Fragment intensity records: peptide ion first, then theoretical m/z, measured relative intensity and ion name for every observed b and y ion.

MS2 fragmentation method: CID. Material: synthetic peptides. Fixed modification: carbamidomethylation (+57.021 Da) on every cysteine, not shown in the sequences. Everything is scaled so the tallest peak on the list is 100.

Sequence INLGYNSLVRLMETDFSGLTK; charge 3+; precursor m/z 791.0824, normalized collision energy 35
"1243.716","1" <b_11>
"1241.608","2" <y_11>
"1130.632","8" <b_10>
"1129.578","18" <y_20 2+>
"1128.524","8" <y_10>
"1113.067","4" <b_20 2+>
"1072.556","99" <y_19 2+>
"1062.543","3" <b_19 2+>
"1016.014","100" <y_18 2+>
"1006.001","1" <b_18 2+>
"997.484","29" <y_9>
"987.504","24" <y_17 2+>
"977.491","2" <b_17 2+>
"974.531","9" <b_9>
"933.975","3" <b_16 2+>
"905.972","28" <y_16 2+>
"875.462","2" <b_8>
"868.441","14" <y_8>
"860.440","8" <b_15 2+>
"848.951","10" <y_15 2+>
"805.435","6" <y_14 2+>
"802.927","2" <b_14 2+>
"767.393","8" <y_7>
"762.378","3" <b_7>
"752.403","10" <b_13 2+>
"748.893","10" <y_13 2+>
"699.358","22" <y_12 2+>
"687.882","9" <b_12 2+>
"675.346","2" <b_6>
"652.366","10" <y_6>
"622.362","8" <b_11 2+>
"621.308","1" <y_11 2+>
"565.819","5" <b_10 2+>
"561.303","2" <b_5>
"505.298","3" <y_5>
"499.245","1" <y_9 2+>
"418.266","9" <y_4>
"398.240","1" <b_4>
"341.218","4" <b_3>
"228.134","3" <b_2>

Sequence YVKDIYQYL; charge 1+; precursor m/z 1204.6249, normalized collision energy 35
"1073.530","100" <b_8>
"942.493","26" <y_7>
"910.467","54" <b_7>
"814.398","1" <y_6>
"782.408","38" <b_6>
"699.371","1" <y_5>
"619.345","25" <b_5>
"586.287","1" <y_4>
"506.261","9" <b_4>
"391.234","1" <b_3>

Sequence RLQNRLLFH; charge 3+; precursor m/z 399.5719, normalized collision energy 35
"529.313","2" <y_4>
"521.319","100" <b_8 2+>
"512.294","5" <b_4>
"447.785","18" <b_7 2+>
"416.229","1" <y_3>
"391.243","4" <b_6 2+>
"334.701","7" <b_5 2+>
"303.145","4" <y_2>
"270.192","1" <b_2>
"156.077","17" <y_1>

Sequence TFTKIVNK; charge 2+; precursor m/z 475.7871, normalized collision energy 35
"849.519","1" <y_7>
"804.461","11" <b_7>
"702.451","100" <y_6>
"690.419","10" <b_6>
"601.403","18" <y_5>
"591.350","9" <b_5>
"425.263","21" <y_7 2+>
"402.734","3" <b_7 2+>
"360.224","12" <y_3>
"351.729","22" <y_6 2+>
"350.171","7" <b_3>
"261.156","15" <y_2>
"249.123","28" <b_2>
"147.113","5" <y_1>

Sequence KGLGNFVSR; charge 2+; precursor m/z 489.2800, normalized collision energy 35
"849.458","100" <y_8>
"803.441","6" <b_8>
"792.436","22" <y_7>
"716.409","5" <b_7>
"679.352","34" <y_6>
"622.331","7" <y_5>
"617.341","2" <b_6>
"508.288","11" <y_4>
"470.272","3" <b_5>
"425.233","2" <y_8 2+>
"396.722","1" <y_7 2+>
"361.219","9" <y_3>
"358.708","2" <b_7 2+>
"356.229","2" <b_4>
"299.208","2" <b_3>
"262.151","7" <y_2>
"186.124","3" <b_2>
"175.119","4" <y_1>

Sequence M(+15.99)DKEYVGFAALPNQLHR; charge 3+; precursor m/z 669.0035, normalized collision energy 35
"1241.587","6" <b_11>
"1128.503","13" <b_10>
"1057.466","2" <b_9>
"1019.574","3" <y_9>
"986.429","3" <b_8>
"948.537","7" <y_8>
"929.484","2" <y_16 2+>
"915.946","4" <b_16 2+>
"877.500","9" <y_7>
"871.970","6" <y_15 2+>
"847.416","2" <b_15 2+>
"839.360","5" <b_7>
"807.923","5" <y_14 2+>
"790.874","1" <b_14 2+>
"782.339","3" <b_6>
"764.416","100" <y_6>
"743.402","3" <y_13 2+>
"683.271","2" <b_5>
"621.297","6" <b_11 2+>
"612.336","5" <y_11 2+>
"583.825","2" <y_10 2+>
"564.755","18" <b_10 2+>
"553.320","3" <y_4>
"529.237","34" <b_9 2+>
"520.207","4" <b_4>
"510.291","3" <y_9 2+>
"493.718","6" <b_8 2+>
"474.772","4" <y_8 2+>
"439.254","6" <y_7 2+>
"425.262","2" <y_3>
"391.165","1" <b_3>
"382.712","18" <y_6 2+>
"312.178","3" <y_2>

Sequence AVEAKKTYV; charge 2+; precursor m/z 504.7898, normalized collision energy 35
"838.467","100" <y_7>
"728.430","26" <b_7>
"709.424","83" <y_6>
"638.387","43" <y_5>
"627.382","30" <b_6>
"510.292","13" <y_4>
"499.287","9" <b_5>
"469.271","87" <y_8 2+>
"446.250","83" <b_8 2+>
"419.737","83" <y_7 2+>
"382.197","17" <y_3>
"371.193","26" <b_4>
"355.216","13" <y_6 2+>
"300.155","17" <b_3>
"281.150","30" <y_2>
"171.113","57" <b_2>

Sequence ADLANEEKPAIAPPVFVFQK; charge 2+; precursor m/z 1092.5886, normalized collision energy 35
"1910.006","3" <b_18>
"1762.937","6" <b_17>
"1699.942","1" <y_15>
"1663.869","3" <b_16>
"1570.899","6" <y_14>
"1516.801","6" <b_15>
"1441.857","12" <y_13>
"1320.679","2" <b_13>
"1313.762","100" <y_12>
"1223.627","36" <b_12>
"1216.709","4" <y_11>
"1152.589","13" <b_11>
"1145.672","6" <y_10>
"1057.070","2" <y_19 2+>
"1039.505","6" <b_10>
"1032.588","37" <y_9>
"1019.536","2" <b_19 2+>
"999.557","48" <y_18 2+>
"968.468","2" <b_9>
"961.551","77" <y_8>
"943.015","5" <y_17 2+>
"907.496","3" <y_16 2+>
"871.416","5" <b_8>
"864.498","4" <y_7>
"758.904","3" <b_15 2+>
"743.321","7" <b_7>
"721.432","3" <y_13 2+>
"668.377","8" <y_5>
"614.278","4" <b_6>
"521.308","3" <y_4>
"422.240","4" <y_3>

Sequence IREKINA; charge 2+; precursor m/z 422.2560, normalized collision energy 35
"640.414","47" <b_5>
"574.320","7" <y_5>
"527.330","25" <b_4>
"445.277","5" <y_4>
"399.235","17" <b_3>
"377.732","100" <b_6 2+>
"365.714","10" <y_6 2+>
"320.711","8" <b_5 2+>
"317.182","7" <y_3>
"270.192","12" <b_2>
"204.098","22" <y_2>

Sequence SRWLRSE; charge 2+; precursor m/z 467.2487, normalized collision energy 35
"690.357","100" <y_5>
"543.304","35" <b_4>
"504.278","30" <y_4>
"430.220","14" <b_3>
"423.733","8" <y_6 2+>
"393.722","24" <b_6 2+>
"391.194","22" <y_3>
"350.206","54" <b_5 2+>
"244.140","24" <b_2>
"235.092","19" <y_2>
"148.060","5" <y_1>